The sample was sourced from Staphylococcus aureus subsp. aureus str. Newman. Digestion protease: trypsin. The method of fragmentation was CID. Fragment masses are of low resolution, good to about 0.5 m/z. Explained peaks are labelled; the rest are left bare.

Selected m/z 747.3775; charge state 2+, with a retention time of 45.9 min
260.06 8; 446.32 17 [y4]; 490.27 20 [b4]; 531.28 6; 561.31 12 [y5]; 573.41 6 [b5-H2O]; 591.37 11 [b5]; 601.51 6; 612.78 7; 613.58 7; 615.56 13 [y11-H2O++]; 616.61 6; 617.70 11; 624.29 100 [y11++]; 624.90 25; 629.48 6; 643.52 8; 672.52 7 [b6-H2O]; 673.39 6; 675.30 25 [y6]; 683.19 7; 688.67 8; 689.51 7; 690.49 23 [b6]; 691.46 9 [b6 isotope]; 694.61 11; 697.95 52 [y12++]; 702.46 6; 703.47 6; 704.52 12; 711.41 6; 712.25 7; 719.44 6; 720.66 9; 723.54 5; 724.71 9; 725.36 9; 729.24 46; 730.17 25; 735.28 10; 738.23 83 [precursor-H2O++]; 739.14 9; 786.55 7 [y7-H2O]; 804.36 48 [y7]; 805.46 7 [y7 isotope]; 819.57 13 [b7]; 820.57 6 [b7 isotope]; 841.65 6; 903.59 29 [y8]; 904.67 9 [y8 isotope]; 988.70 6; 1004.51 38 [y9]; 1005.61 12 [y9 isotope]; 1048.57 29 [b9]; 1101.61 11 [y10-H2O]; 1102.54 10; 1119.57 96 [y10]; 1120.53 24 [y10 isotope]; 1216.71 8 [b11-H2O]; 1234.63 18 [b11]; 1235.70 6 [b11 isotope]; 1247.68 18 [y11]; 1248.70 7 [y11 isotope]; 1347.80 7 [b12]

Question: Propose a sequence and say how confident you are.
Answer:
1) VFKDTVENDGEIK (99%)